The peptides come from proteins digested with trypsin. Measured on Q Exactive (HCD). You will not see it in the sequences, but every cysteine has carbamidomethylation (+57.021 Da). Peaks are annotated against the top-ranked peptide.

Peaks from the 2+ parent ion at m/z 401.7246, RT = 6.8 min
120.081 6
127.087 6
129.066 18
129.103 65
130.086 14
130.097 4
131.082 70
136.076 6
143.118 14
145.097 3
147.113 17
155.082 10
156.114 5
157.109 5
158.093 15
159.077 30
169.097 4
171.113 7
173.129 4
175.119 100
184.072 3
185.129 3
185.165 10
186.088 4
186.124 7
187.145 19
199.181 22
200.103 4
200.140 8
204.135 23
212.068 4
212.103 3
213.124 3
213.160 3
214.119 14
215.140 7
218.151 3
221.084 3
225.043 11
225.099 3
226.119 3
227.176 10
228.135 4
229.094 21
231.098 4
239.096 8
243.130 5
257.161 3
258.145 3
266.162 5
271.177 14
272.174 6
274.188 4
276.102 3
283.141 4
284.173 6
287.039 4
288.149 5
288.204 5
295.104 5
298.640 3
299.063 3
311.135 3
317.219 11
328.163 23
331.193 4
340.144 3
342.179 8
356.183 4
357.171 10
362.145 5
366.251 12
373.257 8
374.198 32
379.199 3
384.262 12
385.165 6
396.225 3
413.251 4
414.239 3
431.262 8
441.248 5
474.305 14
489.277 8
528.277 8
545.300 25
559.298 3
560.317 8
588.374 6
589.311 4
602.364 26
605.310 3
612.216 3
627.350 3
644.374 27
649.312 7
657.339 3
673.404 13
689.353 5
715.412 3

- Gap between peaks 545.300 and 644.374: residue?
  The match is valine (V): gap 99.074, residue mass 99.068.

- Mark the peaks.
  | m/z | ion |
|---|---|
| 147.113 | y(1)+ |
| 204.135 | y(2)+ |
| 317.219 | y(3)+ |
| 431.262 | y(4)+ |
| 545.300 | y(5)+ |
| 644.374 | y(6)+ |
| 715.412 | y(7)+ |
| 159.077 | b(2)+ |
| 258.145 | b(3)+ |
| 129.103 | y(1)-H2O+ |
| 130.086 | y(1)-NH3+ |
| 186.124 | y(2)-H2O+ |
| 413.251 | y(4)-H2O+ |
| 414.239 | y(4)-NH3+ |
| 528.277 | y(5)-NH3+ |
| 627.350 | y(6)-NH3+ |
| 131.082 | a(2)+ |
| 328.163 | VNN internal |
| 342.179 | NNI internal |
| 441.248 | VNNI internal |

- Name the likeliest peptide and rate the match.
  SAVNNIGK (prob. 99%)

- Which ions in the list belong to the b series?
  b2 and b3.

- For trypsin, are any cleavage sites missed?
  There are none.